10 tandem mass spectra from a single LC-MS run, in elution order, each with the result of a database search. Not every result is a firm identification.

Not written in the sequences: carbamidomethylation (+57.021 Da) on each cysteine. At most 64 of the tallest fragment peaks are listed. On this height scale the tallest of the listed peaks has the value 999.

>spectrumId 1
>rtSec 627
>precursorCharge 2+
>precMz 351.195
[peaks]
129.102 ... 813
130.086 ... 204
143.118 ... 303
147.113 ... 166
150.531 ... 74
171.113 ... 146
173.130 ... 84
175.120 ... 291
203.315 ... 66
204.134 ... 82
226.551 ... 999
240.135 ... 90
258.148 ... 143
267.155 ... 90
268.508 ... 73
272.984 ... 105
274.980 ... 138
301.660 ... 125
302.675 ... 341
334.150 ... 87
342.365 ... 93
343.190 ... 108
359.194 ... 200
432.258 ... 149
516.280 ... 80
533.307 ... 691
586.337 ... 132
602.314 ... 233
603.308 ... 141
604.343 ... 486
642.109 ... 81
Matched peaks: 147.113 (y1 +K), 359.194 (y3 +PD), 602.314 (y6 +AAT), 301.660 (y6++), 171.113 (b2 +VA), 129.102 (y1-H2O), 130.086 (y1-NH3), 143.118 (a2)
First choice: VAATPDK
ID confidence: 55%
Other contenders: something unlisted (45%)

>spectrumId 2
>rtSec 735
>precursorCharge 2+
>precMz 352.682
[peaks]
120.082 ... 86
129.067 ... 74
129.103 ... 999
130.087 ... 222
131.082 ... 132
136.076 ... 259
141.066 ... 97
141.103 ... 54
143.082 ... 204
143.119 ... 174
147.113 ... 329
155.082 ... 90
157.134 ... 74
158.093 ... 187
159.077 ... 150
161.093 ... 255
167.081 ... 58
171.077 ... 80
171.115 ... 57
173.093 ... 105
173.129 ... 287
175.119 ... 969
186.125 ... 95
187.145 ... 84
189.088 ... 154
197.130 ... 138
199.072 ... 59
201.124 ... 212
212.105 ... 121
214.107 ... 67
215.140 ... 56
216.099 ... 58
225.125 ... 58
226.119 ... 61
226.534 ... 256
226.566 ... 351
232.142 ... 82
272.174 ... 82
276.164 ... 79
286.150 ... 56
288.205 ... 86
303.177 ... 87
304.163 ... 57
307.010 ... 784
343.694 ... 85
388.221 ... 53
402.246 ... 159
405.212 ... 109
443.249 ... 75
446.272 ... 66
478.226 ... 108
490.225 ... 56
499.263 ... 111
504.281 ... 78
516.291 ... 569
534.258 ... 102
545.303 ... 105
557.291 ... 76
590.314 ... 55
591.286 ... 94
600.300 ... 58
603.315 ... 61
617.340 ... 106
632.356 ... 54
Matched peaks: none made
First choice: no reliable match

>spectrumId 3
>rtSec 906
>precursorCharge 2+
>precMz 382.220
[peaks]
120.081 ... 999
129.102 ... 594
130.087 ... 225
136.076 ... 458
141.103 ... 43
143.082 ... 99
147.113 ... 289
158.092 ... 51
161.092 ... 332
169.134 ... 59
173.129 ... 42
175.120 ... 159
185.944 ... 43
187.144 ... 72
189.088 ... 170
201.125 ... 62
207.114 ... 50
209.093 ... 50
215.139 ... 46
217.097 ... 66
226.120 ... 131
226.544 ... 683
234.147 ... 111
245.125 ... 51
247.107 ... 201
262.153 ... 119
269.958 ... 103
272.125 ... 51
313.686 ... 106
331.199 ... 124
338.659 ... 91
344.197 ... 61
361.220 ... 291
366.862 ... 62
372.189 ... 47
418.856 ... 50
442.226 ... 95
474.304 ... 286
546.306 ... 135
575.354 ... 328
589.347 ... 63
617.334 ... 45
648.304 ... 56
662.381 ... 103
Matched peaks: 175.120 (y1 +R), 262.153 (y2 +S), 361.220 (y3 +V), 474.304 (y4 +L), 575.354 (y5 +T), 662.381 (y6 +S), 189.088 (b2 +TS), 158.092 (y1-NH3), 245.125 (y2-NH3), 344.197 (y3-NH3), 272.125 (b3-H2O), 161.092 (a2)
First choice: TSTLVSR
ID confidence: 98%
Backbone bonds with an ion: 6 of 6
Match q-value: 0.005

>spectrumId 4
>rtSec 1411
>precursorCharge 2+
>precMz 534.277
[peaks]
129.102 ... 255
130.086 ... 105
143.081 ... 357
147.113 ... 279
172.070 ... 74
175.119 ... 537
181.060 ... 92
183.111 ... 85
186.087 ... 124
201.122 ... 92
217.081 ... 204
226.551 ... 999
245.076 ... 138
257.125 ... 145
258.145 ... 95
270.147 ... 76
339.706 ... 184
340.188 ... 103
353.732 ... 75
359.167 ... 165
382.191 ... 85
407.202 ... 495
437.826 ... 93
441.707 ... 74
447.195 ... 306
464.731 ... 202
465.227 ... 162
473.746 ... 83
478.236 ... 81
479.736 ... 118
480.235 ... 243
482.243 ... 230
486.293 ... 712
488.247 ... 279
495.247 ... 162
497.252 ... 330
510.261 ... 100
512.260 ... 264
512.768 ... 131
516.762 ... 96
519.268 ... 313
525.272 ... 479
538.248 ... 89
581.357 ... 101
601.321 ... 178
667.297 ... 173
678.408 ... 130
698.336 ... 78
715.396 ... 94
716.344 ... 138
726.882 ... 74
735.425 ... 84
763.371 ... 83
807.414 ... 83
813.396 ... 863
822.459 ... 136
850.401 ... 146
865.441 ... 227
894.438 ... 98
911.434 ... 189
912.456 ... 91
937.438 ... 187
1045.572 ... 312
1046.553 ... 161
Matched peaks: none made
First choice: none found
A peptide near this m/z would explain some peaks: AANPDDPLEK/2 at m/z 535.26, with 143.081 (b2), 147.113 (y1), 257.125 (b3), 486.293 (y4), 601.321 (y5), 716.344 (y6), 813.396 (y7)

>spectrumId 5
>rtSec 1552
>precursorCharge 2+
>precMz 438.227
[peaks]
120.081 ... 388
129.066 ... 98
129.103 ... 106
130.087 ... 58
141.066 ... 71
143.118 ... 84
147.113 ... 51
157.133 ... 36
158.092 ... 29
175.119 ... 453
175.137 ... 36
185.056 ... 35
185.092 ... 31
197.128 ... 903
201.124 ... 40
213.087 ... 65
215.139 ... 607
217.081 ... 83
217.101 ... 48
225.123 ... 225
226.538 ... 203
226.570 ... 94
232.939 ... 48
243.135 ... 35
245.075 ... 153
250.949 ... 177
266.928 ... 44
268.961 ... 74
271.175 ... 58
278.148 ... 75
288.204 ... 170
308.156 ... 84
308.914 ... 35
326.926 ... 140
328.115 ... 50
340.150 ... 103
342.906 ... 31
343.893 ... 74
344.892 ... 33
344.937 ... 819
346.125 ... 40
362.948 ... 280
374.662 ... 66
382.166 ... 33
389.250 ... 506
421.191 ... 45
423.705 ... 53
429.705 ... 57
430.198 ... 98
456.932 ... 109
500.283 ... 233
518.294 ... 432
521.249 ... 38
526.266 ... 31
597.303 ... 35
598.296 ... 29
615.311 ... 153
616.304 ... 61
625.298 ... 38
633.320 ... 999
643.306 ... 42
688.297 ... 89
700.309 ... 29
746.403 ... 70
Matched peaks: 175.119 (y1 +R), 288.204 (y2 +L), 389.250 (y3 +T), 518.294 (y4 +E), 633.320 (y5 +D), 746.403 (y6 +L), 243.135 (b2 +EL), 158.092 (y1-NH3), 271.175 (y2-NH3), 500.283 (y4-H2O), 615.311 (y5-H2O), 308.156 (y5-H2O++), 225.123 (b2-H2O), 340.150 (b3-H2O), 215.139 (a2), 217.081 (int. DE-CO), 245.075 (int. DE), 328.115 (int. DET-H2O), 346.125 (int. DET)
First choice: ELDETLR
ID confidence: 98%
Backbone bonds with an ion: 6 of 6
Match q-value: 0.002

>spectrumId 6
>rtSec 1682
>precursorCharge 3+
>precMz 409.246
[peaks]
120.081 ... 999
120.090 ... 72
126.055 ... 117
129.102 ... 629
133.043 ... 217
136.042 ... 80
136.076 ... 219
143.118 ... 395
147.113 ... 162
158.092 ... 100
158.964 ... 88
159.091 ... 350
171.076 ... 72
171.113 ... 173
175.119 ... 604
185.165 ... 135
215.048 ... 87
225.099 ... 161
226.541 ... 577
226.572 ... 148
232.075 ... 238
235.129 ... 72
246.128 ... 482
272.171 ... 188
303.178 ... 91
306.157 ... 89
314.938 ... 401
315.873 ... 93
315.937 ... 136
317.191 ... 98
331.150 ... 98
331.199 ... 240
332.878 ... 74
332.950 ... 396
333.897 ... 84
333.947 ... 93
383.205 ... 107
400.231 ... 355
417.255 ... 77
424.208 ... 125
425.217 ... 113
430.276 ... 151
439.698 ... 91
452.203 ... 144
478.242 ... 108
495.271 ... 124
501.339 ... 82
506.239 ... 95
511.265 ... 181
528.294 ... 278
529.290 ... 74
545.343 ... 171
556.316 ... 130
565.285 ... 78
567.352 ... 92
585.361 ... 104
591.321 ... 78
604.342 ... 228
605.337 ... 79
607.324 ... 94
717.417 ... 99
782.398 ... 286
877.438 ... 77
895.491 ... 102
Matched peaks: 175.119 (y1 +R), 272.171 (y2 +P), 400.231 (y3 +Q), 528.294 (y4 +Q), 585.361 (b5), 158.092 (y1-NH3), 383.205 (y3-NH3), 511.265 (y4-NH3), 567.352 (b5-H2O)
First choice: KLLETLQQPR
ID confidence: 90%
Backbone bonds with an ion: 5 of 9
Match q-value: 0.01

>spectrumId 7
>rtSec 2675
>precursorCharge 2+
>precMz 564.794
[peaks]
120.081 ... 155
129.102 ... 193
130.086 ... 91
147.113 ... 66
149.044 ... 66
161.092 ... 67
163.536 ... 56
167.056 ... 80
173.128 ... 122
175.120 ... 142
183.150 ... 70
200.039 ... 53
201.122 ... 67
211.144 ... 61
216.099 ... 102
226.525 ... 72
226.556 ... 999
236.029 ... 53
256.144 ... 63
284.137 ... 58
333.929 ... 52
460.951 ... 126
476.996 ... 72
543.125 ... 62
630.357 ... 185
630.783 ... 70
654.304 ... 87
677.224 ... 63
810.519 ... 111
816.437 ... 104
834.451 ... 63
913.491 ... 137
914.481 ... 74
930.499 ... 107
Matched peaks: none made
First choice: unknown

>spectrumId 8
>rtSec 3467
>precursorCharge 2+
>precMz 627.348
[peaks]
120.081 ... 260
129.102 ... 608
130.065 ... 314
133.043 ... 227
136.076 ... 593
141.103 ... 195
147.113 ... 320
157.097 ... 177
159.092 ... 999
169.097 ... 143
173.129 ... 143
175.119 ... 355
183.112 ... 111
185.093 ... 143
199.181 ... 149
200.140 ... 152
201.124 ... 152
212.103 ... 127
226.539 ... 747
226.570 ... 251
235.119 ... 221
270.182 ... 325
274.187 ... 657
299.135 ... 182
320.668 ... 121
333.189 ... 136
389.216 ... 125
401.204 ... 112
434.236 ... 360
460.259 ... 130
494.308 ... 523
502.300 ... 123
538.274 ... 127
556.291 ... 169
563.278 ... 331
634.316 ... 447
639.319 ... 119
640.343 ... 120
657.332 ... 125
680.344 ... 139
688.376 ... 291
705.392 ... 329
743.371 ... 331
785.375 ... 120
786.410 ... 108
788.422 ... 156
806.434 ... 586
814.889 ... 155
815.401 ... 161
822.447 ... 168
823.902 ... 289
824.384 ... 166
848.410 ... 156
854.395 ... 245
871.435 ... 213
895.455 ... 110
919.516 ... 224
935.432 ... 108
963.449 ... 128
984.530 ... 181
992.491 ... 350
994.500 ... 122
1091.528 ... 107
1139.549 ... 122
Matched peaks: 147.113 (y1 +K), 743.371 (y7), 871.435 (y8 +Q), 157.097 (b2 +GV), 270.182 (b3 +I), 129.102 (a2), 120.081 (imm. F), 136.076 (imm. Y)
First choice: GVILQGGAYTFK
ID confidence: 75%
Other contenders: something unlisted (25%)

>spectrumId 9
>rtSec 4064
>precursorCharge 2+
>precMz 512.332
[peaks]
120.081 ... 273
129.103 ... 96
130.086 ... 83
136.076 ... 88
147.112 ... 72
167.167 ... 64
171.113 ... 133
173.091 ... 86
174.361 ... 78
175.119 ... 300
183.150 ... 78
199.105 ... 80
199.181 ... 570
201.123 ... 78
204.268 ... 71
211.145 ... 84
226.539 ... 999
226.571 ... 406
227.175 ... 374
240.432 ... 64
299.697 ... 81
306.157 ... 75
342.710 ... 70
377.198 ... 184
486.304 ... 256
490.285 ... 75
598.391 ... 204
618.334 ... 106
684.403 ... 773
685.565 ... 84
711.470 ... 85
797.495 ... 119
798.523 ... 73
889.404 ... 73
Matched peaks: 175.119 (y1 +R), 486.304 (y4 +PTL), 684.403 (y6 +PT), 342.710 (y6++), 797.495 (y7 +L), 227.175 (b2 +LL), 199.181 (a2)
First choice: LLLPTPTLR
ID confidence: 70%
Other contenders: something unlisted (30%)

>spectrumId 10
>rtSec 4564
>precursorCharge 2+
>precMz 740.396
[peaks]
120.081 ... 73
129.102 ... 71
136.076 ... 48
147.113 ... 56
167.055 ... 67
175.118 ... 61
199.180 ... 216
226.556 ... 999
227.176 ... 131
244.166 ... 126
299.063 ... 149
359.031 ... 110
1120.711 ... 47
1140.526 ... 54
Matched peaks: 147.113 (y1 +K), 244.166 (y2 +P), 1140.526 (y12), 227.176 (b2 +IL), 129.102 (y1-H2O), 199.180 (a2), 120.081 (imm. F)
First choice: ILLGGTFGGTFGDPK
ID confidence: 90%
Backbone bonds with an ion: 4 of 14
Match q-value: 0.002

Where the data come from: The sample is from Fomitopsis pinicola. enzyme=trypsin. Instrument for these spectra: Orbitrap Exploris 480.